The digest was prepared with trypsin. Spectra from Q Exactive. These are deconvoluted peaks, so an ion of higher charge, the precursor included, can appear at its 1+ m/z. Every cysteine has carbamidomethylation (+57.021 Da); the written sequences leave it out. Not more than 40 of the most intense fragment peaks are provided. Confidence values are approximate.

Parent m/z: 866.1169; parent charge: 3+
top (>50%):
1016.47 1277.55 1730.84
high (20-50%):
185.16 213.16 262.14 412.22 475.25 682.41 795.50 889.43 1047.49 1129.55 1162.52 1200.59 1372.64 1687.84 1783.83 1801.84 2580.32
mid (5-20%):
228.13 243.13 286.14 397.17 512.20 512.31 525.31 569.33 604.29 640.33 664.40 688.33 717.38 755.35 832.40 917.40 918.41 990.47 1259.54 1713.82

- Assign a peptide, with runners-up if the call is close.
  IVLEGLGIPSLNIDDGTGDIENVDK
P(correct): 98%
Other possibilities: none

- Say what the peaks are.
  185.16 [a2], 213.16 [b2], 228.13 [internal LN], 243.13 [internal LE], 262.14 [y2], 286.14 [internal GDI], 412.22 [internal PSLN], 475.25 [y4], 512.31 [b5], 525.31 [internal PSLNI], 604.29 [y5], 640.33 [internal PSLNID], 664.40 [b7-H2O], 682.41 [b7], 717.38 [y6], 795.50 [b8], 832.40 [y7], 889.43 [y8], 990.47 [y9], 1047.49 [y10], 1162.52 [y11], 1259.54 [y12-H2O], 1277.55 [y12], 1783.83 [y17-H2O], 1801.84 [y17]

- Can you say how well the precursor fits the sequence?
  Compared with the calculated m/z (866.1166), the error amounts to +0.4 ppm.

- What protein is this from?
  Purine nucleoside phosphorylase (NEMVEDRAFT_v1g120633, A7SJJ1), residues 204 to 228.